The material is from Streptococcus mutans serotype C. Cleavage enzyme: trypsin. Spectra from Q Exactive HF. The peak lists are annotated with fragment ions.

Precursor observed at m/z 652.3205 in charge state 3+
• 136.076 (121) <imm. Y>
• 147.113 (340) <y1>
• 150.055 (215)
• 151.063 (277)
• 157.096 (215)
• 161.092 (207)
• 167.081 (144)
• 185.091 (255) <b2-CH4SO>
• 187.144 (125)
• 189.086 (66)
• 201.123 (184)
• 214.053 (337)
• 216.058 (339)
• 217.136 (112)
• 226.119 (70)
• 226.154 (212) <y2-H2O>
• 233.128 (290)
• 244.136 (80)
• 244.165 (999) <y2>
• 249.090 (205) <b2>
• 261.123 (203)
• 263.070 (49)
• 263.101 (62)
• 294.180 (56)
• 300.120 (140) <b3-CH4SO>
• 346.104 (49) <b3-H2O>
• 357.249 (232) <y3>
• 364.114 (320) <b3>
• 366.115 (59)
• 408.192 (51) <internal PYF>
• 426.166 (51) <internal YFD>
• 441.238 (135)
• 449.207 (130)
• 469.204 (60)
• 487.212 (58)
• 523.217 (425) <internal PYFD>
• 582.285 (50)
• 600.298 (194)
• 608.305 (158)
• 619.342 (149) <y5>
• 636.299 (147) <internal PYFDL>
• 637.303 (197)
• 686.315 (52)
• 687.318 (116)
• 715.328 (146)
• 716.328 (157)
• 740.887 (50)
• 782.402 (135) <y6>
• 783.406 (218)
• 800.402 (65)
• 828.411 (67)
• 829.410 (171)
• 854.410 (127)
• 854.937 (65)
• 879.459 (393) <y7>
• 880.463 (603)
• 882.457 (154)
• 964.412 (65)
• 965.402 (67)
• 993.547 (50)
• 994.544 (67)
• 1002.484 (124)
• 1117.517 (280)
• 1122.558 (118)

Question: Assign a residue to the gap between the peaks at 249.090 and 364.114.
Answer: The two peaks differ by 115.024; this matches aspartate (D), residue mass 115.027.

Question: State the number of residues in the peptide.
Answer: It contains 17 residues.

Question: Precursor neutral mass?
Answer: Take the m/z, subtract 1.00728, multiply what remains by 3, and you get 1953.940 Da.

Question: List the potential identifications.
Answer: TM(ox)DIGGDKELPYFDLPK
Conf.: confident, 99%
Other possibilities: none close

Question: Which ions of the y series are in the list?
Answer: y1, y2, y3, y5, y6 and y7.